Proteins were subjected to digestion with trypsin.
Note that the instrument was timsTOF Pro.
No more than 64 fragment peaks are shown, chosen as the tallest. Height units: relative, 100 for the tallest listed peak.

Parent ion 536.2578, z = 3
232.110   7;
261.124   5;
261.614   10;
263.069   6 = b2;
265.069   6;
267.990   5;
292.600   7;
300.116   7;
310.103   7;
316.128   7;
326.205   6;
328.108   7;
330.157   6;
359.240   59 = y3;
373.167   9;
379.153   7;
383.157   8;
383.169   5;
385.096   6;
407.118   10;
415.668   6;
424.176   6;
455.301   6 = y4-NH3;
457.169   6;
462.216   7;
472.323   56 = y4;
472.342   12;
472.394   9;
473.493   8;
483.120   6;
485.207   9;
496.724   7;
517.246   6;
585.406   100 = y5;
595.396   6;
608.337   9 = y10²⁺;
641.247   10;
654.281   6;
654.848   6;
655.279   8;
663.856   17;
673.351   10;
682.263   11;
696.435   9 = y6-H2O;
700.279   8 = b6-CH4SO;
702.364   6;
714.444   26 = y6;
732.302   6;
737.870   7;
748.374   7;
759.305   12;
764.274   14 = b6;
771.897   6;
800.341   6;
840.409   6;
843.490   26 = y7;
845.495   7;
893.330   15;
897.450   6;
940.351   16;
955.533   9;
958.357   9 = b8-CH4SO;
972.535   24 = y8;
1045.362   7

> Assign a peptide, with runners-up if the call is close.
DM[Oxidation]EDKEEELLLAR
ID confidence: 99%

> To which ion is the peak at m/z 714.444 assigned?
The annotation at m/z 714.444 is y6, which stands for the last 6 residues (ELLLAR), charge 1+.